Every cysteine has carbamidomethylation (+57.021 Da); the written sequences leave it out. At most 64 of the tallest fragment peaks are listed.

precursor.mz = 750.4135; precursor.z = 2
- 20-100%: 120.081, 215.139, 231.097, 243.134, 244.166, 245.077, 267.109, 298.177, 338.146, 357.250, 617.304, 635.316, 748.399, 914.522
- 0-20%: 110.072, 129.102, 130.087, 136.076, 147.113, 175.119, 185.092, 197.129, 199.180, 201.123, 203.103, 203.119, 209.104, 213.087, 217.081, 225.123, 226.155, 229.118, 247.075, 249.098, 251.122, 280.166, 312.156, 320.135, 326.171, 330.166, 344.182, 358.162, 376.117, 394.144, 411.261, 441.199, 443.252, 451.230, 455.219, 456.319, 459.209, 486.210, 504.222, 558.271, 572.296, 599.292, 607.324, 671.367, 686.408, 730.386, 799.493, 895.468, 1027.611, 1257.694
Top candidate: IETEIDLTEVLPK [confident, 99%]
PTMs: none
Precursor mass error: -0.4 ppm
Bonds covered: 10 of 12
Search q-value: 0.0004
Neutral mass: 1498.812 Da
Stretches of unproven order: I1-E2, T8-E9
Peak assignments:
129.102 → y1-H2O
130.087 → y1-NH3
147.113 → y1
215.139 → a2
225.123 → b2-H2O
226.155 → y2-H2O
243.134 → b2
244.166 → y2
312.156 → internal-DLT-H2O
326.171 → b3-H2O
330.166 → internal-DLT
344.182 → b3
357.250 → y3
358.162 → internal-EID
443.252 → internal-IDLT
456.319 → y4
459.209 → internal-TEID
686.408 → y6
799.493 → y7
914.522 → y8
1027.611 → y9
1257.694 → y11

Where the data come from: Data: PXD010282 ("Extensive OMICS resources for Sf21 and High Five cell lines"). The study covers Spodoptera frugiperda and Trichoplusia ni. Protein digestion was performed with trypsin. Fragment m/z values are singly charged equivalents where a charge could be assigned, and as recorded otherwise.